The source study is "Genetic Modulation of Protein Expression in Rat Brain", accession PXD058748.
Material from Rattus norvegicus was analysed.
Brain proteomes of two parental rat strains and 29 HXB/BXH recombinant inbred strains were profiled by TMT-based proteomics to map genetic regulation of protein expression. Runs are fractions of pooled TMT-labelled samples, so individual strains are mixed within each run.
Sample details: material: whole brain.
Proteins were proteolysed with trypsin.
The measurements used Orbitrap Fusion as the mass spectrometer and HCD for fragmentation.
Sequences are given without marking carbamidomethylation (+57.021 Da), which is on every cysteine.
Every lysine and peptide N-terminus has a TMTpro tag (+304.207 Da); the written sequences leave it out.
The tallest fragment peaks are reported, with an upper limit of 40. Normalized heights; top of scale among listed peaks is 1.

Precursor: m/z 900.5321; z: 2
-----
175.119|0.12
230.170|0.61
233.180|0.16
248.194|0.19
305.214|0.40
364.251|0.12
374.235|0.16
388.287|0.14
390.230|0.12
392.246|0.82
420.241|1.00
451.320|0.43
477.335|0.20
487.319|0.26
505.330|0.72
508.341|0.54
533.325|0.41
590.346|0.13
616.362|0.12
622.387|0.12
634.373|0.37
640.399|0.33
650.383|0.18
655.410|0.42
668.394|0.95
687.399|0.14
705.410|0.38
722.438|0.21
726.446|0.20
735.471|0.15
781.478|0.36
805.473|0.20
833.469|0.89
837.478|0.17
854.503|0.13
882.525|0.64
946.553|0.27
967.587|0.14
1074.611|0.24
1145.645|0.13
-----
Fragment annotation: y1 +K 451.320 | y2 +G 508.341 | y3 +F 655.410 | y4 +A 726.446 | y5 +Q 854.503 | y6 +I 967.587 | b1 +D 420.241 | b2 +L 533.325 | b3 +T 634.373 | b4 +A 705.410 | b5 +Q 833.469 | b6 +I 946.553 | b7 +Q 1074.611 | b8 +A 1145.645 | y5-NH3 837.478 | b3-H2O 616.362 | b4-H2O 687.399 | a1 392.246 | a2 505.330 | a5 805.473 | whole tag 305.214
Best candidate: DLTAQIQAFGK, 99%
Modified residues: only the fixed ones
Formula: C69[13C]14H136N16[15N]4O23
Monoisotopic mass: 1799.0438 Da
Precursor error: +3.2 ppm
Backbone bonds with an ion: 10 of 10
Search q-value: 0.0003
Protein's organism: Rattus norvegicus
Measured neutral mass: 1799.050 Da